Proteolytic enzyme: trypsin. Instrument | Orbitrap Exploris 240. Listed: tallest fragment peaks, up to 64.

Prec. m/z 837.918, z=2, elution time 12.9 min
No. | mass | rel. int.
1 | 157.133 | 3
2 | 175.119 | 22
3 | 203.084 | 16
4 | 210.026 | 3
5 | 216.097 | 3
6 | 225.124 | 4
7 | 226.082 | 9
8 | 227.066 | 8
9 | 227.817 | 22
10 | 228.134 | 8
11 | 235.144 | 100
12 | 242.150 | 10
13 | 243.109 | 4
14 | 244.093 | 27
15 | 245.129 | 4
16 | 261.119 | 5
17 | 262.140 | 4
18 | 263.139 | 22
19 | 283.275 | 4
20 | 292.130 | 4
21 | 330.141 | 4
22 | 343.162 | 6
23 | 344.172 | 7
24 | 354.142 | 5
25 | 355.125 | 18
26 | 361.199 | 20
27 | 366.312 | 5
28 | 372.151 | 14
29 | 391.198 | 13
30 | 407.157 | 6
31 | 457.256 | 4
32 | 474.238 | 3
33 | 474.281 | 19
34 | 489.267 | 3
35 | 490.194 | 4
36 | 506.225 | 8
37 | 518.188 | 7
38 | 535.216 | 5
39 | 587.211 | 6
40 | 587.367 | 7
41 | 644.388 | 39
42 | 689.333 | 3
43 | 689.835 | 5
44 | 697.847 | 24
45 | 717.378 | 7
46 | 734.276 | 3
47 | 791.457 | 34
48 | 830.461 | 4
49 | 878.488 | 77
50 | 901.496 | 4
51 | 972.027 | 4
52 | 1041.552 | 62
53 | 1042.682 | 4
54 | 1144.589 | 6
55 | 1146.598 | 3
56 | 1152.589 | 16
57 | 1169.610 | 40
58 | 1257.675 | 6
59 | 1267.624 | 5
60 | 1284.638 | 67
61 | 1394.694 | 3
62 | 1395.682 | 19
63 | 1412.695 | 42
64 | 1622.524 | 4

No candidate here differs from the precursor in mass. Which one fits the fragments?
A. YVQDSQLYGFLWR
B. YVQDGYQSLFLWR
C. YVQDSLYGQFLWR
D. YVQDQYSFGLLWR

D - YVQDQYSFGLLWR.

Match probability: 0.99
Peak annotations: [(235.14, "a2"), (878.49, "y7"), (1284.64, "y10"), (1041.55, "y8"), (1412.70, "y11"), (1169.61, "y9"), (644.39, "y5"), (791.46, "y6"), (244.09, "internal QD"), (697.85, "y11-18^2"), (175.12, "y1"), (263.14, "b2"), (361.20, "y2"), (474.28, "y3"), (1395.68, "y11-17"), (1152.59, "y9-17"), (372.15, "internal QDQ"), (391.20, "b3"), (228.13, "internal VQ"), (506.23, "b4"), (344.17, "y2-17"), (587.37, "y4"), (343.16, "internal VQD"), (407.16, "internal DQY"), (535.22, "internal QDQY"), (292.13, "internal QY"), (245.13, "b2-18"), (457.26, "y3-17"), (216.10, "internal QD-28"), (1394.69, "y11-18")]